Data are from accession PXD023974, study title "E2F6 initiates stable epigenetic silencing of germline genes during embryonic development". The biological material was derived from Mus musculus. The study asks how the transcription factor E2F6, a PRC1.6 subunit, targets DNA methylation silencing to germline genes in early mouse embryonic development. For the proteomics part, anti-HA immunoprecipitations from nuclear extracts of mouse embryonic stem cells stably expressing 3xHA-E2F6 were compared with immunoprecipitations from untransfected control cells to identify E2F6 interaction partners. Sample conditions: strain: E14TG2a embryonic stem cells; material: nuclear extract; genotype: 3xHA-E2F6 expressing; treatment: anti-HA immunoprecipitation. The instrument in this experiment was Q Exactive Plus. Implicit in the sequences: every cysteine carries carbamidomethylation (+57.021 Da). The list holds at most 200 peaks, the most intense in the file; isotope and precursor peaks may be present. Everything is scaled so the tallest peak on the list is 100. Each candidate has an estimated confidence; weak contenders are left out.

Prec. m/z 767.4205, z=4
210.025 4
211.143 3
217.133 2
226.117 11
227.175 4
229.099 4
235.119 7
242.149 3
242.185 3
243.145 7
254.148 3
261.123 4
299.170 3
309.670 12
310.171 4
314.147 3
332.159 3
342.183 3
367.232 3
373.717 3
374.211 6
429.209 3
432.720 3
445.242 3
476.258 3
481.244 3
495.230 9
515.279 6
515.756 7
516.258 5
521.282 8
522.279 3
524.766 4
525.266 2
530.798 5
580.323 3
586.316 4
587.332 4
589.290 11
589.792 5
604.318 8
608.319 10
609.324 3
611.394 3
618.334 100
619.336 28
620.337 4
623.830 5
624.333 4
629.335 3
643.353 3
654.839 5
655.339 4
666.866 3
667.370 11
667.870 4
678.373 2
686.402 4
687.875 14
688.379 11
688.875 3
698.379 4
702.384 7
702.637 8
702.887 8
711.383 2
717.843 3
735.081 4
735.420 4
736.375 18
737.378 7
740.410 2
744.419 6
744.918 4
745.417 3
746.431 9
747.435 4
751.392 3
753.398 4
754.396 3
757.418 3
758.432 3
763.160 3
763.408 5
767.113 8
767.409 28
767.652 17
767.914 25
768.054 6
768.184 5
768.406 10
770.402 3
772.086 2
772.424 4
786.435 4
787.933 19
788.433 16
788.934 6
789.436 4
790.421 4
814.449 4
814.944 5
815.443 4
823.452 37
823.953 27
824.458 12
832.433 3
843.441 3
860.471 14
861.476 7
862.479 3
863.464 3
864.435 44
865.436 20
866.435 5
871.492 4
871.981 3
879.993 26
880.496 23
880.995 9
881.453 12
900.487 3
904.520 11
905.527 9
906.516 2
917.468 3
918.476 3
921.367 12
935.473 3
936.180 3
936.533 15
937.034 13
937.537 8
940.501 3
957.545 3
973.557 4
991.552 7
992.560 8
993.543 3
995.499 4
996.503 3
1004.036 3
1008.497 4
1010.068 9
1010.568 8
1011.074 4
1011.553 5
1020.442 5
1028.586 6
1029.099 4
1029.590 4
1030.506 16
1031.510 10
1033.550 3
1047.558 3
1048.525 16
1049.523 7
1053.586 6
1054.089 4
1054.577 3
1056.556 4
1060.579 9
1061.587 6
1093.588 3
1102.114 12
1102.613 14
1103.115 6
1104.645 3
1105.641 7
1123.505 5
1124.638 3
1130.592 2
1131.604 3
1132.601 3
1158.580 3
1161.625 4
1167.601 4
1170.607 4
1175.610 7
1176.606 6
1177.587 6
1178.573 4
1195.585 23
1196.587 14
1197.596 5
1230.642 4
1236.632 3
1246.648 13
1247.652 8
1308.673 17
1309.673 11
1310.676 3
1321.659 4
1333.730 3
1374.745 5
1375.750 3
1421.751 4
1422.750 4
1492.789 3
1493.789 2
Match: (+42.01)-AFPHLQQPSFLLASLKADSINKPFAQR (confidence 0.99)
Elemental formula: C142H220N38O38 | Monoisotopic mass: 3065.6451 Da | Bonds covered: 22 of 26 | Organism: Mus musculus
Matched peaks:
226.117: internal QP
227.175: internal LL
235.119: internal PH
242.149: internal LQ
242.185: internal LK
243.145: internal NK
261.123: b2
309.670: y5(2+)
310.171: y5(2+) M+1
314.147: internal PSF-H2O
332.159: internal PSF
373.717: y6(2+)
374.211: y3
432.720: b7(2+)
445.242: internal PSFL
476.258: internal PHLQ
481.244: b8(2+)
495.230: b4
515.756: b9-H2O(2+)
516.258: b9-H2O(2+) M+1
521.282: y4
522.279: y9-NH3(2+)
524.766: b9(2+)
525.266: b9(2+) M+1
530.798: y9(2+)
580.323: a5
589.290: b10-H2O(2+)
589.792: b10-H2O(2+) M+1
604.318: internal PHLQQ
608.319: b5
609.324: b5 M+1
618.334: y5
619.336: y5 M+1
620.337: y5 M+2
623.830: y11(2+)
624.333: y11(2+) M+1
654.839: b11(2+)
655.339: b11(2+) M+1
687.875: y12(2+)
688.379: y12(2+) M+1
688.875: y12(2+) M+2
702.384: y25(4+)
702.637: y25(4+) M+1
702.887: y25(4+) M+2
711.383: b12(2+)
735.081: y20(3+)
735.420: y20(3+) M+1
736.375: b6
737.378: b6 M+1
744.419: y13(2+)
744.918: y13(2+) M+1
745.417: y13(2+) M+2
746.431: y6
747.435: y6 M+1
763.160: parent-NH3(4+)
763.408: parent-NH3(4+) M+1
767.409: parent(4+)
767.652: parent(4+) M+1
767.914: parent(4+) M+2
787.933: y14(2+)
788.433: y14(2+) M+1
788.934: y14(2+) M+2
789.436: y14(2+) M+3
790.421: b14(2+)
814.449: y15-H2O(2+)
814.944: y15-H2O(2+) M+1
815.443: y15-H2O(2+) M+2
823.452: y15(2+)
823.953: y15(2+) M+1
824.458: y15(2+) M+2
843.441: y7-NH3
860.471: y7
861.476: y7 M+1
862.479: y7 M+2
864.435: b7
865.436: b7 M+1
866.435: b7 M+2
879.993: y16(2+)
880.496: y16(2+) M+1
880.995: y16(2+) M+2
936.180: y25(3+)
936.533: y17(2+)
937.034: y17(2+) M+1
937.537: y17(2+) M+2
973.557: y8
1004.036: b18(2+)
1010.068: y18(2+)
1010.568: y18(2+) M+1
1011.074: y18(2+) M+2
1030.506: b9-H2O
1031.510: b9-H2O M+1
1047.558: b19(2+)
1048.525: b9
1049.523: b9 M+1
1053.586: y19(2+)
1054.089: y19(2+) M+1
1054.577: y19(2+) M+2
1060.579: y9
1061.587: y9 M+1
1093.588: y20-NH3(2+)
1102.114: y20(2+)
1102.613: y20(2+) M+1
1103.115: y20(2+) M+2
1158.580: y10-NH3
1167.601: a10
1175.610: y10
1176.606: y10 M+1
1177.587: b10-H2O
1178.573: b10-NH3
1195.585: b10
1196.587: b10 M+1
1197.596: b10 M+2
1246.648: y11
1247.652: y11 M+1
1308.673: b11
1309.673: b11 M+1
1310.676: b11 M+2
1374.745: y12
1375.750: y12 M+1
1421.751: b12
1422.750: b12 M+1
1492.789: b13
1493.789: b13 M+1